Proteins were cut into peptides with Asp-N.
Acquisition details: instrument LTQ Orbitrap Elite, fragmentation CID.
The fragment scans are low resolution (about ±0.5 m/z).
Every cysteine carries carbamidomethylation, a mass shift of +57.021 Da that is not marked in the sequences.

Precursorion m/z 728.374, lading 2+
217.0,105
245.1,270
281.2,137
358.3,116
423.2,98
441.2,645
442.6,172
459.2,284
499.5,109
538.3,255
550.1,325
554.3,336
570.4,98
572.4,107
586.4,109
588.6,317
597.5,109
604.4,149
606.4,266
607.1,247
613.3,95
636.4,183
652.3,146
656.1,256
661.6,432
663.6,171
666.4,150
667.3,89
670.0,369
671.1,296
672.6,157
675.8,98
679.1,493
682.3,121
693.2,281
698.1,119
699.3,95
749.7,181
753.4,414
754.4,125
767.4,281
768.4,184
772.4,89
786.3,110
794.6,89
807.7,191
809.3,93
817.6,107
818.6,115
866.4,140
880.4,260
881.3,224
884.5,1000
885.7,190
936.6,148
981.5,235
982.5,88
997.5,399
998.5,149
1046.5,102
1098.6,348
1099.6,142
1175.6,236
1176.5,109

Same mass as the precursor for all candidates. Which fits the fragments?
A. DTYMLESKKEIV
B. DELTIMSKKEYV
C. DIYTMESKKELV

B, that is, DELTIMSKKEYV.

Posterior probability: 99%
Interpreted peaks: 281.2 = y_2; 538.3 = y_4; 666.4 = y_5; 753.4 = y_6; 884.5 = y_7; 997.5 = y_8; 1098.6 = y_9; 550.1 = y_9^2+; 606.4 = y_10^2+; 245.1 = b_2; 358.3 = b_3; 459.2 = b_4; 572.4 = b_5; 1046.5 = b_9; 1175.6 = b_10; 588.6 = b_10^2+; 670.0 = b_11^2+; 866.4 = y_7-18; 441.2 = b_4-18; 554.3 = b_5-18; 772.4 = b_7-18; 217.0 = a_2; 754.4 = y_6 isotope; 885.7 = y_7 isotope; 998.5 = y_8 isotope; 1099.6 = y_9 isotope; 1176.5 = b_10 isotope